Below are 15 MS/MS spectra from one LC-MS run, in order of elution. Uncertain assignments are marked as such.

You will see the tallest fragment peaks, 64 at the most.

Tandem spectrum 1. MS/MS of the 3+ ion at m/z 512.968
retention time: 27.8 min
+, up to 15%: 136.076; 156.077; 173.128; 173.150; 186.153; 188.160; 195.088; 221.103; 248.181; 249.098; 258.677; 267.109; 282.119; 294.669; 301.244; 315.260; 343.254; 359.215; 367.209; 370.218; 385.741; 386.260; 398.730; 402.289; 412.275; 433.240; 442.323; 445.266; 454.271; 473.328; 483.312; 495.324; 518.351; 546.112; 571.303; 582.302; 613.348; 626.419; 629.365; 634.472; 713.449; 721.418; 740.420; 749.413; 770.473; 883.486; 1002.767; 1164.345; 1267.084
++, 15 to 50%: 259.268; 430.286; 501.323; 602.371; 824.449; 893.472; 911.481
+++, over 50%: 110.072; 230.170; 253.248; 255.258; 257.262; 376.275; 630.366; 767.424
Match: (tmt)-LSAEHGSLHK(tmt) (99%)
Molecular formula: C62[13C]8H115N17[15N]2O19
Explained intensity: 67%
Labelled peaks:
110.072	imm. H
195.088	HG internal
230.170	intact tag
249.098	EH-H2O internal
267.109	EH internal
282.119	HGS internal
315.260	a1+
343.254	b1+
376.275	y1+
385.741	y5++
402.289	a2+
412.275	b2-H2O+
430.286	b2+
445.266	y6-H2O++
454.271	y6++
473.328	a3+
483.312	b3-H2O+
495.324	y2-H2O+
501.323	b3+
602.371	a4+
626.419	y3+
630.366	b4+
713.449	y4+
749.413	b5-H2O+
767.424	b5+
770.473	y5+
824.449	b6+
883.486	a7+
893.472	b7-H2O+
911.481	b7+

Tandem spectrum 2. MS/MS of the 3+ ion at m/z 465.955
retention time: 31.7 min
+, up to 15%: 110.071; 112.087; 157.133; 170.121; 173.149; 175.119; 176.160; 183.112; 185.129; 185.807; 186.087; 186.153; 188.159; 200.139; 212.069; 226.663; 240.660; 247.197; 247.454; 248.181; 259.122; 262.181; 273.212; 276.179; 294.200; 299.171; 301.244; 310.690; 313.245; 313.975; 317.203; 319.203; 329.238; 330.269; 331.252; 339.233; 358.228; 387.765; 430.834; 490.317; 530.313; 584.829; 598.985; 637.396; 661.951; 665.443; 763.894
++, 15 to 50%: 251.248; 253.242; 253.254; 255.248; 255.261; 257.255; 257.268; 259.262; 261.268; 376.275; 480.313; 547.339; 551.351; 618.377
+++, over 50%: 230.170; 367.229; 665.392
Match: (tmt)-HIANIAGNK(tmt) (90%); or (tmt)-HIANLAGNK(tmt) (5%)
Molecular formula: C56[13C]8H108N16[15N]2O16
Explained intensity: 53%
Labelled peaks (first sequence):
110.071	imm. H
157.133	IA-CO internal
185.129	IA internal
186.087	AN internal
230.170	intact tag
240.660	b2++
276.179	b3++
299.171	IAN internal
339.233	a1+
367.229	b1+
376.275	y1+
480.313	b2+
490.317	y2+
530.313	y3-NH3+
547.339	y3+
551.351	b3+
618.377	y4+
637.396	a4+
665.392	b4+

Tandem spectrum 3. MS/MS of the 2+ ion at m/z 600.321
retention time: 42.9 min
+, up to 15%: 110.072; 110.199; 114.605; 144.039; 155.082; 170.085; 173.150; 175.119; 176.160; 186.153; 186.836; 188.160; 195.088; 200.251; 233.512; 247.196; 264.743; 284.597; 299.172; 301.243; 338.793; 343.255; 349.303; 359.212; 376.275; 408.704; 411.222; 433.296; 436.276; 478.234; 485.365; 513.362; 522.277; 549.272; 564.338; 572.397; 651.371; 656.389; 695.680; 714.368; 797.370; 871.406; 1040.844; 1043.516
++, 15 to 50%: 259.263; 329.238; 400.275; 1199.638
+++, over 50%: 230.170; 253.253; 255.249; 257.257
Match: [+229.1629]-VC[+45.9877]ASGMK[+229.1629] (90%)
Labelled peaks:
230.170	intact tag
301.243	a1+
329.238	b1+
376.275	y1+
478.234	b2+
549.272	b3+
564.338	y3+
651.371	y4+
871.406	y6+
1199.638	precursor+

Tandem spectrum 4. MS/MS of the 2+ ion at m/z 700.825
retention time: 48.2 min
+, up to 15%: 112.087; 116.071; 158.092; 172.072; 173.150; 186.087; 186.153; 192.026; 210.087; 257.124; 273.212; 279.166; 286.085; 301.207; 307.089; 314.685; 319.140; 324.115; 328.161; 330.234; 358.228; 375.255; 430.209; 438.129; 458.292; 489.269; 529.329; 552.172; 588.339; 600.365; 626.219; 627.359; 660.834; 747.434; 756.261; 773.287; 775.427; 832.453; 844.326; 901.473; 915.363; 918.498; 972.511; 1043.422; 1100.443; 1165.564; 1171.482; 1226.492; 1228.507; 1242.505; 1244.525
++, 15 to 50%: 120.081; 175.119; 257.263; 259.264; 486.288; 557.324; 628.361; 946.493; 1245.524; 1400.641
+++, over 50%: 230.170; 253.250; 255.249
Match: [+229.1629]-AGQAAFGNMC[+45.9877]R (90%)
Labelled peaks:
112.087	imm. R-NH3
120.081	imm. F
158.092	y1-NH3+
175.119	y1+
230.170	intact tag
257.124	GQA internal
273.212	a1+
301.207	b1+
307.089	y2-NH3+
319.140	FGN internal
324.115	y2+
328.161	GQAA internal
330.234	a2+
358.228	b2+
438.129	y3-NH3+
458.292	a3+
486.288	b3+
529.329	a4+
552.172	y4-NH3+
557.324	b4+
600.365	a5+
626.219	y5+
628.361	b5+
747.434	a6+
756.261	y6-NH3+
773.287	y6+
775.427	b6+
832.453	b7+
844.326	y7+
915.363	y8+
918.498	a8+
946.493	b8+
1043.422	y9+
1100.443	y10+
1400.641	precursor+

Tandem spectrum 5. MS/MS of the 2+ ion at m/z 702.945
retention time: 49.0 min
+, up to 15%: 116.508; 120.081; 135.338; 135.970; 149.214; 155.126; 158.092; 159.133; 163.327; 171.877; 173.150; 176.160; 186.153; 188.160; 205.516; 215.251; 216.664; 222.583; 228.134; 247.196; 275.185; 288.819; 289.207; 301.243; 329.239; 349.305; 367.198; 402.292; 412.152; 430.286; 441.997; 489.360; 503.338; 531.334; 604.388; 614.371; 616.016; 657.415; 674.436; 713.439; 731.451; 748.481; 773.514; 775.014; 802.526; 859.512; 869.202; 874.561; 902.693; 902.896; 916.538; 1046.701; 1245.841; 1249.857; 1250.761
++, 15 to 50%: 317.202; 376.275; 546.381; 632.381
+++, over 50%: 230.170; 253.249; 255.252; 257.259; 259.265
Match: (tmt)-SLTTVQGLK(tmt) (99%)
Molecular formula: C57[13C]8H115N13[15N]2O18
Explained intensity: 35%
Labelled peaks:
230.170	intact tag
289.207	a1+
317.202	b1+
376.275	y1+
402.292	a2+
430.286	b2+
489.360	y2+
503.338	a3+
531.334	b3+
546.381	y3+
604.388	a4+
614.371	b4-H2O+
632.381	b4+
657.415	y4-NH3+
674.436	y4+
713.439	b5-H2O+
731.451	b5+
773.514	y5+
859.512	b6+
874.561	y6+
916.538	b7+

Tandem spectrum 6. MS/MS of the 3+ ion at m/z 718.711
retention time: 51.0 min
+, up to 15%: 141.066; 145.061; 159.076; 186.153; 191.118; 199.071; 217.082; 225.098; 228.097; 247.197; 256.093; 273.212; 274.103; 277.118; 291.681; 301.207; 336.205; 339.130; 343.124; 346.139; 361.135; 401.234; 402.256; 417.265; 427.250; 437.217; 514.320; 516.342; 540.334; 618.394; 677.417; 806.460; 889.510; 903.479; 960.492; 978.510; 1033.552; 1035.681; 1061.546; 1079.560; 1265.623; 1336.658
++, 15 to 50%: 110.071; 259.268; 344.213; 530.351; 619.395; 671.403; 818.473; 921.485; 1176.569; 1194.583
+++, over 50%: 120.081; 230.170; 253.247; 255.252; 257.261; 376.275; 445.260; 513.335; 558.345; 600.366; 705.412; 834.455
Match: (tmt)-NTIFESGTDAAFASHK(tmt) (99%)
Molecular formula: C90[13C]8H150N22[15N]2O30
Explained intensity: 74%
Labelled peaks:
110.071	imm. H
120.081	imm. F
141.066	GT-H2O internal
145.061	SG internal
159.076	GT internal
199.071	ES-H2O internal
217.082	ES internal
225.098	SH internal
230.170	intact tag
256.093	ESG-H2O internal
274.103	ESG internal
277.118	FE internal
291.681	y3-H2O++
336.205	y4++
344.213	b1+
361.135	SGTD internal
376.275	y1+
417.265	a2+
427.250	b2-H2O+
445.260	b2+
513.335	y2+
530.351	a3+
540.334	b3-H2O+
558.345	b3+
600.366	y3+
671.403	y4+
677.417	a4+
705.412	b4+
806.460	a5+
818.473	y5+
834.455	b5+
889.510	y6+
903.479	b6-H2O+
921.485	b6+
960.492	b7-H2O+
978.510	b7+
1061.546	b8-H2O+
1079.560	b8+
1176.569	b9-H2O+
1194.583	b9+
1265.623	b10+
1336.658	b11+

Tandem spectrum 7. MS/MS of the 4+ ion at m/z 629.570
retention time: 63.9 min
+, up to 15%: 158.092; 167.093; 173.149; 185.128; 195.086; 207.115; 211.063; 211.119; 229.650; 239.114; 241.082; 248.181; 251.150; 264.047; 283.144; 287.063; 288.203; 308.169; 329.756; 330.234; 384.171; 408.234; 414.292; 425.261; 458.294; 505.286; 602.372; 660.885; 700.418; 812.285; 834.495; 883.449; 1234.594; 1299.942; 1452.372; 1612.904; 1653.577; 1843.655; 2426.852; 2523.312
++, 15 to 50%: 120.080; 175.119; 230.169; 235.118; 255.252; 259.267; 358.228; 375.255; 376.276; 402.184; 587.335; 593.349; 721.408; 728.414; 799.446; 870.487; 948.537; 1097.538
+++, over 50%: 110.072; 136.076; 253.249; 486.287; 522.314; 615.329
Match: [+229.1629]-QQELAAYFTHC[+45.9877]NLQAPHLR (90%)
Labelled peaks:
110.072	imm. H
120.080	imm. F
136.076	imm. Y
158.092	y1-NH3+
175.119	y1+
185.128	LA internal
211.119	TH-CO internal
230.169	intact tag
235.118	PH internal
239.114	TH internal
251.150	HL internal
264.047	C[+45.9877]N internal
287.063	HC[+45.9877] internal
288.203	y2+
330.234	a1+
358.228	b1+
408.234	y3-NH3+
425.261	y3+
458.294	a2+
486.287	b2+
505.286	y4-NH3+
522.314	y4+
587.335	a3+
593.349	y5+
615.329	b3+
700.418	a4+
721.408	y6+
728.414	b4+
799.446	b5+
834.495	y7+
870.487	b6+
948.537	y8+
1097.538	y9+
1234.594	y10+

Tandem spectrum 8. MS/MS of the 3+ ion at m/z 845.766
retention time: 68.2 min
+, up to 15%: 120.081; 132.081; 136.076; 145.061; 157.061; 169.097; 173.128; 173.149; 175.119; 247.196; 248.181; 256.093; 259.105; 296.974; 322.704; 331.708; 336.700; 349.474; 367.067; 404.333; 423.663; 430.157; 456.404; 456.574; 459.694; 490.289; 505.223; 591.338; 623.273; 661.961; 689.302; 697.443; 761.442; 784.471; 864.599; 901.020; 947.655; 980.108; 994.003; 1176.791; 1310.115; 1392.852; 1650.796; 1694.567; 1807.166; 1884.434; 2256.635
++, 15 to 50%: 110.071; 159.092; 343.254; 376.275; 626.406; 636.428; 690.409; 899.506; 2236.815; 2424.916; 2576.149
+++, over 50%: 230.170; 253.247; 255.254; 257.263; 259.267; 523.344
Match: (tmt)-LM(ox)TVASDSSSSGSSGNWLFK(tmt) (90%)
Molecular formula: C104[13C]8H177N25[15N]2O37S
Explained intensity: 33%
Labelled peaks:
120.081	imm. F
159.092	imm. W
230.170	intact tag
259.105	SGN internal
343.254	b1+
376.275	y1+
490.289	b2+
523.344	y2+
591.338	b3+
626.406	b4-CH4SO+
636.428	y3+
690.409	b4+
697.443	b5-CH4SO+
761.442	b5+
784.471	b6-CH4SO+
899.506	b7-CH4SO+

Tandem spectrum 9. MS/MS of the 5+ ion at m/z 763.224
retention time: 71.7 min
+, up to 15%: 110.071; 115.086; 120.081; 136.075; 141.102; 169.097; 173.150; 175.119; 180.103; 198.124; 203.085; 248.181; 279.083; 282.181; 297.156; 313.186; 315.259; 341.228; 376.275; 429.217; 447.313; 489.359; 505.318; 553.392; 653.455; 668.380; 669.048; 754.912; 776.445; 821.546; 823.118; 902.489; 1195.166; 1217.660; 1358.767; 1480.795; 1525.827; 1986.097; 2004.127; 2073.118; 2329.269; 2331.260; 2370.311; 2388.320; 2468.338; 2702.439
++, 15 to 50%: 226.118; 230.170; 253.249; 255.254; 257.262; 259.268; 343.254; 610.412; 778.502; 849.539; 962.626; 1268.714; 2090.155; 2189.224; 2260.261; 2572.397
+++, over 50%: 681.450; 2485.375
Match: (tmt)-LPLGAPALM(ox)MSPQAVSPGLVRPDLLHERDEK(tmt) (55%); or (tmt)-LPLGAPALMM(ox)SPQAVSPGLVRPDLLHERDEK(tmt) (45%)
Labelled peaks (first sequence):
110.071	imm. H
141.102	AP-CO internal
169.097	AP internal
198.124	PQ-CO internal
226.118	PQ internal
230.170	intact tag
279.083	M(ox)M internal
282.181	PAL internal
297.156	PQA internal
315.259	a1+
343.254	b1+
376.275	y1+
429.217	PALM(ox) internal
505.318	y2+
553.392	b3+
610.412	b4+
653.455	a5+
668.380	y15+++
681.450	b5+
776.445	y4+
778.502	b6+
821.546	a7+
849.539	b7+
962.626	b8+
1268.714	y8+
1480.795	y10+
1986.097	y15-NH3+
2073.118	y16-NH3+
2090.155	y16+
2189.224	y17+
2260.261	y18+
2370.311	y19-H2O+
2388.320	y19+
2468.338	y20-NH3+
2485.375	y20+
2572.397	y21+

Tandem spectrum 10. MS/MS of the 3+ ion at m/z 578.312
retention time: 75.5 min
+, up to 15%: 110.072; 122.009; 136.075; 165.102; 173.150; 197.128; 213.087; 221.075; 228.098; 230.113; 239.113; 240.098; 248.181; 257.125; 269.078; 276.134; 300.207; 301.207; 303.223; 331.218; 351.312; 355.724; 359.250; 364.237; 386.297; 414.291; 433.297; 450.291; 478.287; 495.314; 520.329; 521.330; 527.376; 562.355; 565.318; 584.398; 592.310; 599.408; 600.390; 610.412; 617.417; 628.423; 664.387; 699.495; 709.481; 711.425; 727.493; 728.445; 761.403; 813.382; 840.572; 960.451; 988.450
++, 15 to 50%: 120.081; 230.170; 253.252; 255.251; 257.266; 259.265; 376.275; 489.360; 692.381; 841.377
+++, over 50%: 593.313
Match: [+229.1629]-TFDVC[+45.9877]FQQLK[+229.1629] (90%)
Labelled peaks:
120.081	imm. F
230.170	intact tag
257.125	QQ internal
276.134	FQ internal
303.223	a1+
331.218	b1+
359.250	y1-NH3+
376.275	y1+
450.291	a2+
478.287	b2+
489.360	y2+
565.318	a3+
593.313	b3+
599.408	y3-H2O+
600.390	y3-NH3+
617.417	y3+
664.387	a4+
692.381	b4+
728.445	y4-NH3+
813.382	a5+
841.377	b5+
960.451	a6+
988.450	b6+

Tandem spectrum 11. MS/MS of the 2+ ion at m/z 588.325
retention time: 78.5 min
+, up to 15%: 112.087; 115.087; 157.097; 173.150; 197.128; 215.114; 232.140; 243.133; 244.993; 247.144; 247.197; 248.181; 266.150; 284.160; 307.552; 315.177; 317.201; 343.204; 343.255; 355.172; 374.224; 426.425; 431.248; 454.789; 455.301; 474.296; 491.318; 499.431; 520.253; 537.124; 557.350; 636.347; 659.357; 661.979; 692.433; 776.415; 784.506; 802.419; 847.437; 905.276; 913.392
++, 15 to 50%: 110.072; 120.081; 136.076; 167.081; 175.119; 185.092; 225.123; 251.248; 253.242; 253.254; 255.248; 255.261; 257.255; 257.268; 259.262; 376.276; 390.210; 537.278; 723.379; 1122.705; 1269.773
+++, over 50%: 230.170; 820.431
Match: (ac)-SIIPSVFGTGR (99%)
Molecular formula: C53H86N14O16
Explained intensity: 36%
Labelled peaks:
112.087	imm. R-NH3
120.081	imm. F
175.119	y1+
215.114	y2-NH3+
225.123	b2-H2O+
232.140	y2+
243.133	b2+
266.150	PSV-H2O internal
284.160	PSV internal
315.177	y3-H2O+
390.210	y4+
520.253	y5-NH3+
537.278	y5+
636.347	y6+
723.379	y7+
802.419	y8-H2O+
820.431	y8+

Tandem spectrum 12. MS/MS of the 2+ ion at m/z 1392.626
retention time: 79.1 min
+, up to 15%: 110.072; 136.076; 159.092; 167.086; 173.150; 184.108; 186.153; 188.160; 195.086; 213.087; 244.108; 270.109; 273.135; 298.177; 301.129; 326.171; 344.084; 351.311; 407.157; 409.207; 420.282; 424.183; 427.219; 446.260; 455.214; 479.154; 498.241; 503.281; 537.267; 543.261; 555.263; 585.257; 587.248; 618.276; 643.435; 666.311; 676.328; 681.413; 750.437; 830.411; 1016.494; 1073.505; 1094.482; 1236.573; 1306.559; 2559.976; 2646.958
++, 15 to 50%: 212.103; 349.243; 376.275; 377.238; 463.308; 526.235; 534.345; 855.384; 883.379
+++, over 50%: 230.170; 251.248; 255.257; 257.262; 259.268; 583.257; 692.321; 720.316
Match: [+229.1629]-FC[+45.9877]GHYPNPDIEYGWC[+45.9877]FASK[+229.1629] (90%)
Labelled peaks:
110.072	imm. H
136.076	imm. Y
159.092	imm. W
230.170	intact tag
326.171	PDI internal
344.084	C[+45.9877]GH internal
349.243	a1+
376.275	y1+
377.238	b1+
424.183	PNPD internal
455.214	PDIE internal
463.308	y2+
498.241	a2+
526.235	b2+
534.345	y3+
537.267	PNPDI internal
555.263	a3+
583.257	b3+
618.276	PDIEY internal
666.311	PNPDIE internal
681.413	y4+
692.321	a4+
720.316	b4+
830.411	y5+
855.384	a5+
883.379	b5+
1016.494	y6+
1073.505	y7+
1094.482	b7+
1236.573	y8+
1306.559	b9+

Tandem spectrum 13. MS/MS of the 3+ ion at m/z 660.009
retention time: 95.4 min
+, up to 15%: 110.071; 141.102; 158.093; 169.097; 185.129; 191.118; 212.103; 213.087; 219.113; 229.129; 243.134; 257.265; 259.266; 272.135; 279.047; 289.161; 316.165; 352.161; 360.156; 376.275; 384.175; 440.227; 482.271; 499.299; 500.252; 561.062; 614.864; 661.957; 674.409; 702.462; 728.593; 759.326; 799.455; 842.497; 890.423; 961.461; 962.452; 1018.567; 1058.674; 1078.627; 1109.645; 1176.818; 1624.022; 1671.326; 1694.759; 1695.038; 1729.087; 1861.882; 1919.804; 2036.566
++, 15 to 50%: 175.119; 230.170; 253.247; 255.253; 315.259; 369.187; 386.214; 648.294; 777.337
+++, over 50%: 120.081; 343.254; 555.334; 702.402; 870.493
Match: [+229.1629]-LPDFPAFALEC[+45.9877]LPNR (90%)
Labelled peaks:
120.081	imm. F
141.102	PA-CO internal
158.093	y1-NH3+
169.097	PA internal
175.119	y1+
185.129	AL internal
191.118	AF-CO internal
212.103	PN internal
213.087	PD internal
219.113	AF internal
230.170	intact tag
243.134	LE internal
272.135	y2-NH3+
279.047	EC[+45.9877] internal
289.161	y2+
315.259	a1+
316.165	FPA internal
343.254	b1+
360.156	PDF internal
369.187	y3-NH3+
386.214	y3+
482.271	y4-NH3+
499.299	y4+
555.334	b3+
648.294	y5+
674.409	a4+
702.402	b4+
759.326	y6-H2O+
777.337	y6+
799.455	b5+
842.497	a6+
870.493	b6+
890.423	y7+
961.461	y8+

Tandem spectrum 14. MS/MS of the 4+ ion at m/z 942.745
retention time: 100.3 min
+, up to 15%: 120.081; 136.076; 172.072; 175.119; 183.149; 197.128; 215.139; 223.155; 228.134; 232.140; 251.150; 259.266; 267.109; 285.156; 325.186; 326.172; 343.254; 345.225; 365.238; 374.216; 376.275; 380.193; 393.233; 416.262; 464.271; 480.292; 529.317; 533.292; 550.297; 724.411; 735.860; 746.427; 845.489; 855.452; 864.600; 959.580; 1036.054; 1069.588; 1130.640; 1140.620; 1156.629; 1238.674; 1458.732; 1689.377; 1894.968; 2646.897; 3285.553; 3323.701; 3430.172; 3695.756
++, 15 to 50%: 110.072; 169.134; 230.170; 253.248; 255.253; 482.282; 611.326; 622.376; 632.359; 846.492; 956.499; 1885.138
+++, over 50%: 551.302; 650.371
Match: (tmt)-YASVPVINGLTDYNHPVQIMADALTMIEHIGR (99%)
Molecular formula: C165[13C]4H268N43[15N]O49S2
Explained intensity: 72%
Labelled peaks:
110.072	imm. H
136.076	imm. Y
169.134	VP-CO internal
172.072	NG internal
175.119	y1+
197.128	VP internal
215.139	LT internal
223.155	HI-CO internal
228.134	IN internal
230.170	intact tag
232.140	y2+
251.150	HI internal
267.109	EH internal
285.156	ING internal
325.186	PVQ internal
345.225	y3+
365.238	a1+
380.193	IEH internal
393.233	b1+
464.271	b2+
482.282	y4+
533.292	b3-H2O+
551.302	b3+
611.326	y5+
622.376	a4+
632.359	b4-H2O+
650.371	b4+
724.411	y6+
846.492	b6+
855.452	y7+
956.499	y8+
959.580	b7+
1069.588	y9+
1130.640	b9+
1140.620	y10+

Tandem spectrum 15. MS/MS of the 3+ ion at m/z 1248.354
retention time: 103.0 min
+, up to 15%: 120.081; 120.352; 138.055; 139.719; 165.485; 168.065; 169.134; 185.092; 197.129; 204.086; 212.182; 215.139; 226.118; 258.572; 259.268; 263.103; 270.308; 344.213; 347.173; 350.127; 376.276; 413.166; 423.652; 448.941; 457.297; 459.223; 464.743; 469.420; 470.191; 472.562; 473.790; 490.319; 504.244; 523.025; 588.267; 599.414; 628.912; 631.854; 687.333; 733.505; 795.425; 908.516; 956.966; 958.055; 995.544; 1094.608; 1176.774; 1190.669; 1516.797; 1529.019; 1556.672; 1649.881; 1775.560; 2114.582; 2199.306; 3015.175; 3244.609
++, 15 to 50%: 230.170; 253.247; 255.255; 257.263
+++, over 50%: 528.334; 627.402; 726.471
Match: (tmt)-NLAVVPQGGNTGLVGGSVPVFDEVIVSLSSMNK(tmt) (90%)
Molecular formula: C160[13C]8H278N40[15N]2O51S
Explained intensity: 56%
Labelled peaks:
120.081	imm. F
169.134	VP-CO internal
197.129	VP internal
226.118	PQ internal
230.170	intact tag
263.103	FD internal
344.213	b1+
376.276	y1+
457.297	b2+
459.223	PVFD internal
490.319	y2+
528.334	b3+
588.267	PVFDE internal
627.402	b4+
687.333	PVFDEV internal
726.471	b5+
795.425	y5+
908.516	y6+
995.544	y7+
1094.608	y8+
1190.669	y9-NH3+

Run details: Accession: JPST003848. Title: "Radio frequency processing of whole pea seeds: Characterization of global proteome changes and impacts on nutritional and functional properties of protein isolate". Taxonomy: Lathyrus oleraceus subsp. oleraceus. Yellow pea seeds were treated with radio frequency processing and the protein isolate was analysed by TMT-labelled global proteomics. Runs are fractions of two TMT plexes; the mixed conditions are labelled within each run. Recorded for this sample: material: seed protein isolate. Cleavage enzyme: trypsin. The instrument used was Q Exactive.